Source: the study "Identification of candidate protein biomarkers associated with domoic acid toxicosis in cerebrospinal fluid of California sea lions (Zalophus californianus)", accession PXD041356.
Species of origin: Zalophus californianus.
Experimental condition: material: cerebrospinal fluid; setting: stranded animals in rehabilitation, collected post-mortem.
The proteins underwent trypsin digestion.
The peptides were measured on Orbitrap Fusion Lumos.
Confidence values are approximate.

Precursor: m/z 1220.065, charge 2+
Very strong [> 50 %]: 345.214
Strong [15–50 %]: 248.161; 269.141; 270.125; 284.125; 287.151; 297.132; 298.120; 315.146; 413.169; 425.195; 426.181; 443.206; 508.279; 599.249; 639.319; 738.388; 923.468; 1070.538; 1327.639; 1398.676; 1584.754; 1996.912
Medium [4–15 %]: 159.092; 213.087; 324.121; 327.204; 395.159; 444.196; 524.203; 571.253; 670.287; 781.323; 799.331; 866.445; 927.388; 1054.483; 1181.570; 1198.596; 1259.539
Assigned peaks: 159.092 [immonium W], 213.087 [internal PD], 248.161 [y2], 284.125 [internal PDA], 287.151 [a2], 297.132 [b2-H2O], 298.120 [b2-NH3], 315.146 [b2], 327.204 [y3-H2O], 345.214 [y3], 413.169 [internal PDAE], 425.195 [b3-H2O], 426.181 [b3-NH3], 443.206 [b3], 508.279 [y4], 599.249 [internal PDAEW], 639.319 [y5], 670.287 [internal PDAEWA], 738.388 [y6], 866.445 [y8], 923.468 [y9], 1054.483 [y19-NH3^2+], 1070.538 [y10], 1181.570 [y11-NH3], 1198.596 [y11], 1327.639 [y12], 1398.676 [y13], 1584.754 [y14], 1996.912 [y18]
Proposed peptide: QWQPDAEWAEQFGGAVMYPTK
Confidence in the match: 99%
Mods: none; Calculated monoisotopic mass: 2438.1001 Da; Source protein: NADH dehydrogenase [ubiquinone] iron-sulfur protein 2, mitochondrial (NDUFS2, A0A6J2ECS5); Protein's organism: Zalophus californianus; Order not fixed by the main ion series: Q1-W2, P4-E7, G14-A15, T20-K21